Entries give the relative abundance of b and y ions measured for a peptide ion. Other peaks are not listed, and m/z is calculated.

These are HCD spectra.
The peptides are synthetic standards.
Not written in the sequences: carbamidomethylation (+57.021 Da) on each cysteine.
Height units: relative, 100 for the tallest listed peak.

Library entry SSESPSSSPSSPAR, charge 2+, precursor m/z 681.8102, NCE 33
175.071 = 20 b2
175.119 = 4 y1
304.114 = 18 b3
343.209 = 11 y3
391.146 = 17 b4
430.241 = 4 y4
486.741 = 59 y10²⁺
488.199 = 2 b5
517.273 = 4 y5
530.257 = 16 y11²⁺
575.231 = 2 b6
614.326 = 60 y6
662.263 = 2 b7
701.358 = 24 y7
749.295 = 2 b8
788.390 = 21 y8
875.422 = 24 y9
972.474 = 100 y10
1059.506 = 21 y11
1188.549 = 4 y12

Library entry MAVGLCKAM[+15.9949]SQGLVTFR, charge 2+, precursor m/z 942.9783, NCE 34
175.119 = 74 y1
203.085 = 79 b2
302.153 = 38 b3
322.187 = 25 y2
359.175 = 60 b4
423.235 = 49 y3
522.303 = 38 y4
692.409 = 49 y6
792.405 = 21 y14²⁺
820.468 = 26 y7
831.422 = 25 b8
841.939 = 28 y15²⁺
877.458 = 19 y16²⁺
907.500 = 100 y8
1054.535 = 30 y9
1125.572 = 68 y10
1253.667 = 47 y11
1413.698 = 55 y12
1583.803 = 25 y14

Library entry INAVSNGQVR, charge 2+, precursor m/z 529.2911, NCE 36
175.119 = 9 y1
228.134 = 46 b2
274.187 = 2 y2
299.171 = 28 b3
459.267 = 8 y4
573.310 = 14 y5
660.342 = 100 y6
759.411 = 41 y7
830.448 = 55 y8
944.491 = 27 y9

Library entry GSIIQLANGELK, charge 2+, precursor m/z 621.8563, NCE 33
145.061 = 1 b2
147.113 = 12 y1
258.145 = 41 b3
260.197 = 29 y2
371.229 = 22 b4
389.239 = 4 y3
436.745 = 3 y8²⁺
446.261 = 25 y4
493.287 = 3 y9²⁺
499.287 = 6 b5
560.304 = 38 y5
612.372 = 3 b6
631.341 = 88 y6
744.425 = 100 y7
854.473 = 17 b9
872.484 = 78 y8
985.568 = 41 y9
1098.652 = 1 y10

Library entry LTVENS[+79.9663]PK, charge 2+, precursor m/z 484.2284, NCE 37
147.113 = 18 y1
215.139 = 39 b2
244.166 = 100 y2
411.164 = 7 y3
525.207 = 21 y4
654.249 = 25 y5
753.318 = 65 y6
854.366 = 40 y7

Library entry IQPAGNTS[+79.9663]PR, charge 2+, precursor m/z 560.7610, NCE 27
242.150 = 43 b2
272.172 = 13 y2
440.190 = 68 y8²⁺
504.219 = 1 y9²⁺
540.218 = 1 y4
711.282 = 6 y6
879.372 = 100 y8

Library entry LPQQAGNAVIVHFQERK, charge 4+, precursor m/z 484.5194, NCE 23
352.870 = 5 y8³⁺
385.893 = 5 y9³⁺
409.572 = 2 y10³⁺
422.725 = 9 y6²⁺
447.586 = 1 y11³⁺
467.261 = 9 b4
472.259 = 20 y7²⁺
528.801 = 100 y8²⁺
538.298 = 7 b5
578.335 = 43 y9²⁺
595.320 = 6 b6
607.995 = 2 y16³⁺
613.854 = 17 y10²⁺
670.875 = 7 y11²⁺
699.386 = 4 y12²⁺
707.383 = 2 y5
709.363 = 16 b7
780.400 = 14 b8
844.442 = 2 y6
879.468 = 1 b9

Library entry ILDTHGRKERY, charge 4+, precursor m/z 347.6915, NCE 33
315.839 = 18 y7³⁺
338.182 = 7 y2
349.521 = 9 y8³⁺
387.863 = 6 y9³⁺
404.725 = 30 y6²⁺
425.558 = 4 y10³⁺
443.250 = 4 b4
467.225 = 2 y3
473.254 = 33 y7²⁺
523.778 = 68 y8²⁺
581.292 = 100 y9²⁺
595.320 = 6 y4